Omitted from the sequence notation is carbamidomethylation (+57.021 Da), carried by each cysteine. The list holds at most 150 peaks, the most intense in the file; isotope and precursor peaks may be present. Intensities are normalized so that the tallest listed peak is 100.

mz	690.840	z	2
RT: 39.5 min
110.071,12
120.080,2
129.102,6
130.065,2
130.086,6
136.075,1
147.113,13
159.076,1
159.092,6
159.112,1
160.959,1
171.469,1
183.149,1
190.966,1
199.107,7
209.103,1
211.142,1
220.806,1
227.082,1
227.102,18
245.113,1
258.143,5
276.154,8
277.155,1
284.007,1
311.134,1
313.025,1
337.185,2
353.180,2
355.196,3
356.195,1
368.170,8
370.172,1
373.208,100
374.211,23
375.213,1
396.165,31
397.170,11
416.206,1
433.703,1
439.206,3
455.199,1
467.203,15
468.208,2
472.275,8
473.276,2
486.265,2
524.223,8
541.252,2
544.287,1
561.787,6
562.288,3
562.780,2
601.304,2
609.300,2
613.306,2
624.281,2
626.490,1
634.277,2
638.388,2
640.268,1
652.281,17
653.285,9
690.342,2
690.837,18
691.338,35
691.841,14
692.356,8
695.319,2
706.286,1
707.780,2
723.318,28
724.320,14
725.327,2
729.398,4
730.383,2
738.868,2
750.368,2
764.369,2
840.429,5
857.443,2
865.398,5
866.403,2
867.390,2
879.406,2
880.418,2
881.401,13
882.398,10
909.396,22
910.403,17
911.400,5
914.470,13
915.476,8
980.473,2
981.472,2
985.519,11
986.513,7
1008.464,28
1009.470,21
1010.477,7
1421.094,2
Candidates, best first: {"(-17.03)-QFHAGQAWVPEK": 0.99}
Mods: cyclisation to pyroglutamate on the N-terminus
Elemental formula: C65H89N17O17
Explained intensity: 79%
Bond coverage: 10 of 11
Protein match: Developmental pluripotency-associated protein 4 (DPPA4, Q7L190)
Taxon: Homo sapiens
Order taken from the database: Q1-F2
What each peak is: imm. H 110.071; imm. F 120.080; y1-H2O 129.102; y1-NH3 130.086; y1 147.113; imm. W 159.092; int. PE-CO 199.107; int. HA 209.103; int. PE 227.102; y2-H2O 258.143; y2 276.154; y2 isotope 277.155; y3-H2O 355.196; a3 368.170; y3 373.208; y3 isotope 374.211; y3 2nd isotope 375.213; b3 396.165; b3 isotope 397.170; a4 439.206; b8++ 455.199; b4 467.203; b4 isotope 468.208; y4 472.275; y4 isotope 473.276; b5 524.223; y10++ 561.787; y10++ isotope 562.288; b6-H2O 634.277; b6 652.281; b6 isotope 653.285; precursor++ 690.837; a7 695.319; b7-NH3 706.286; b7 723.318; b7 isotope 724.320; b7 2nd isotope 725.327; y7-NH3 840.429; y7 857.443; a8 881.401; a8 isotope 882.398; b8 909.396; b8 isotope 910.403; b8 2nd isotope 911.400; y8 914.470; y8 isotope 915.476; a9 980.473; a9 isotope 981.472; b9 1008.464; b9 isotope 1009.470; b9 2nd isotope 1010.477

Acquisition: Species: Homo sapiens. Fragmentation used: HCD.